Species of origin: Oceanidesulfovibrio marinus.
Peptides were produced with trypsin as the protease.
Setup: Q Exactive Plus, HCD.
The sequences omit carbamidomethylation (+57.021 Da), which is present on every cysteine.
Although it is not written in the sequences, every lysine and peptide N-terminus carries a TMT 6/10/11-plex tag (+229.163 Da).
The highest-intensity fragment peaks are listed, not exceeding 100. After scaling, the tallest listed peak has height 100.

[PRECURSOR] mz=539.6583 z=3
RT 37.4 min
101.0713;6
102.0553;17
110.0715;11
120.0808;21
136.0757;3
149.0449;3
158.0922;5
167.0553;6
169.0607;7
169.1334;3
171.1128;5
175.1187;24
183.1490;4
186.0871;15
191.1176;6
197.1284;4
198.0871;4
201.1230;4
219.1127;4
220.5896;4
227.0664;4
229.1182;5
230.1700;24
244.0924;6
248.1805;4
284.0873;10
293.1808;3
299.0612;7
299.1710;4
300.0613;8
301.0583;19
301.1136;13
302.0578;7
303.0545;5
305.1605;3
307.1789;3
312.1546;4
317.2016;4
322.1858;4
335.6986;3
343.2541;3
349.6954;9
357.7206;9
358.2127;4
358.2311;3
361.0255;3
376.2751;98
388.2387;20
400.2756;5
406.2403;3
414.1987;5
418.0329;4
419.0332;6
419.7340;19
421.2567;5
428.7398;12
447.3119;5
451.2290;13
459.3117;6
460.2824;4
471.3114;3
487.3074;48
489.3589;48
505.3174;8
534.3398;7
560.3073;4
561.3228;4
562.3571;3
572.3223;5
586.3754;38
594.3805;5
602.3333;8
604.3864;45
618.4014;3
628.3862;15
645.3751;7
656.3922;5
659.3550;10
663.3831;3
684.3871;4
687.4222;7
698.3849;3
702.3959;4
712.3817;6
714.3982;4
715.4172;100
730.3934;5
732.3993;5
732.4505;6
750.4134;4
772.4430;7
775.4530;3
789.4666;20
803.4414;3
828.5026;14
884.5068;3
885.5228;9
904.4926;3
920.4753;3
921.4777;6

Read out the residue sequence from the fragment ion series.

The precursor at m/z 539.6583, charge 3+, has a neutral mass of 1615.953 Da.

y-ion series, C-terminus onward, starting at 19.018 (water plus a proton):
y1 376.2751: +357.2573 = K(+229.16)
y2 489.3589: +113.0838 = L/I
y3 604.3864: +115.0275 = D
y4 732.4505: +128.0641 = Q
y5 789.4666: +57.0161 = G
Difference between MH+ and the last y ion: 827.49 = a gap, not read here

b series, read from the N-terminus, beginning at a proton (1.007):
b1 317.2016: +316.1943 = S with the terminal +229.16
b2 388.2387: +71.0371 = A
b3 487.3074: +99.0687 = V
b4 586.3754: +99.0680 = V
b5 715.4172: +129.0418 = E
b6 828.5026: +113.0854 = L/I
b7 885.5228: +57.0202 = G

Answer: the peptide is SAVVEIGQDIK, with calculated mass 1615.955 Da. These steps cannot tell L from I.

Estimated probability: 99%
Ion assignments:
- b5+, 715.4172
- y1+, 376.2751
- y2+, 489.3589
- b3+, 487.3074
- y3+, 604.3864
- b4+, 586.3754
- whole tag, 230.1700
- y5+, 789.4666
- b2+, 388.2387
- Imm-E, 102.0553
- int. GQ, 186.0871
- b6+, 828.5026
- int. GQD, 301.1136
- y4-H2O++, 357.7206
- b7+, 885.5228
- a5+, 687.4222
- y5-NH3+, 772.4430
- y4+, 732.4505
- int. QD, 244.0924
- a3+, 459.3117
- Imm-Q, 101.0713
- int. VE, 229.1182
- int. GQ-CO, 158.0922
- int. AV, 171.1128
- int. IGQD, 414.1987
- y4-NH3++, 358.2127
- int. IGQ, 299.1710
- b1+, 317.2016
- int. VE-CO, 201.1230